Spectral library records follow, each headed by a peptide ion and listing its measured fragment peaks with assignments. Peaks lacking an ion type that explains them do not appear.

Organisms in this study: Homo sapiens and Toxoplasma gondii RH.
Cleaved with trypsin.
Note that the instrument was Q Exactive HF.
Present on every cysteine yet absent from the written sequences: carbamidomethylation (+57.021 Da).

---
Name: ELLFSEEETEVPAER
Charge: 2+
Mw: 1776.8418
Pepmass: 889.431
mz_array: [120.081,175.119,215.139,243.135,472.254,571.322,700.359,801.408,930.451,1059.502,1188.525,1275.574,1422.639]
intensity_array: [51,79,67,66,238,76,117,136,186,165,158,1000,658]
ann: ["immonium F","y1","a2","b2","y4","y5","y6","y7","y8","y9","y10","y11","y12"]
Estimated probability: 99%

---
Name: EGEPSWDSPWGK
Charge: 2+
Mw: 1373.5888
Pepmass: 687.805
mz_array: [129.103,147.113,390.214,487.269,530.251,574.302,875.406,944.438,962.437,1059.488]
intensity_array: [80,55,47,316,231,286,547,59,938,1000]
ann: ["y1-18","y1","y3","y4","y9^2","y5","y7","y8-18","y8","y9"]
Estimated probability: 99%